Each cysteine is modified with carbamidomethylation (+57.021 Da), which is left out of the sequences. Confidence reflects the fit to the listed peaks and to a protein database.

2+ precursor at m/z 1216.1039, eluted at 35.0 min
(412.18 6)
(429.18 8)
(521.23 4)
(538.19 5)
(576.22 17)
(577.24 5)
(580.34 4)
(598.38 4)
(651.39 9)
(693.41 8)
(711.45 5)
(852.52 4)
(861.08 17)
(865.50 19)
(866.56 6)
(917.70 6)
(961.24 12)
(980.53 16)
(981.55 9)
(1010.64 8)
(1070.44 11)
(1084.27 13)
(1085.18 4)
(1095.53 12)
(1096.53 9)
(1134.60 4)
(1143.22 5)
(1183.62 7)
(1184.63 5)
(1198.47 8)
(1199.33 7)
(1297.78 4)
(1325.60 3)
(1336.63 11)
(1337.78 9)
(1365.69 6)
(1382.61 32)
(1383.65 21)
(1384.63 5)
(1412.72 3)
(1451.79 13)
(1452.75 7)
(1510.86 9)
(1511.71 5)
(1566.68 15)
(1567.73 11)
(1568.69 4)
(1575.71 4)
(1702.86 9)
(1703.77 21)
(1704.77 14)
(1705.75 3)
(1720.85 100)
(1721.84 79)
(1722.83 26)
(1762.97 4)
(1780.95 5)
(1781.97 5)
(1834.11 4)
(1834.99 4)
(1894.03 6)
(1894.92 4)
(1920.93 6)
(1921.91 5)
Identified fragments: y4 (538.19) | y5 (651.39) | y7 (865.50) | y8 (980.53) | y9 (1095.53) | y11 (1325.60) | y12 (1382.61) | y13 (1510.86) | y15 (1720.85) | y15(2+) (861.08) | y16(2+) (917.70) | y17 (1920.93) | y17(2+) (961.24) | y18(2+) (1010.64) | y19(2+) (1084.27) | b3 (412.18) | b5 (598.38) | b6 (711.45) | b12 (1336.63) | b13 (1451.79) | b14 (1566.68) | b16 (1780.95) | b17 (1894.03) | y4-17 (521.23) | y12-17 (1365.69) | y15-18 (1702.86) | y15-17 (1703.77) | b5-18 (580.34) | b6-18 (693.41) | b16-18 (1762.97) | y7 iso1 (866.56) | y8 iso1 (981.55) | y9 iso1 (1096.53) | b12 iso1 (1337.78) | y12 iso1 (1383.65) | b13 iso1 (1452.75) | y13 iso1 (1511.71) | b14 iso1 (1567.73) | y15-17 iso1 (1704.77) | y15 iso1 (1721.84) | b16 iso1 (1781.97) | b17 iso1 (1894.92) | y17 iso1 (1921.91)
Match: YTFVSIPLKGDDDDTILNNYK, high, 99%
PTMs: none; Molecular formula: C110H167N25O37; Theoretical neutral mass: 2430.1955 Da; Error: -0.9 ppm; Bonds covered: 13 of 20; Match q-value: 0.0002; Protein match: Trehalose monomycolate exporter MmpL3 (mmpL3, P9WJV5); Position in protein: 127-147; Neutral mass: 2430.193 Da; Residues the ladder does not order: Y1-T2, P7-L8, T15-I16, N18-K21

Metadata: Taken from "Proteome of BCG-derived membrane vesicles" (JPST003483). The sample originates from Mycobacterium tuberculosis variant bovis BCG. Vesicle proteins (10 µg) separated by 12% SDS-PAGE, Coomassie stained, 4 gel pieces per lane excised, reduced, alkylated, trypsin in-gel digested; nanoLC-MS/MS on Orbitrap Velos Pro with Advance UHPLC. Recorded for this sample: strain: BCG; material: membrane vesicles; extract: SDS-PAGE in-gel tryptic digest. Peptides were produced with trypsin as the protease. These spectra were measured on LTQ Orbitrap Velos Pro. Fragment m/z values are accurate only to about 0.5.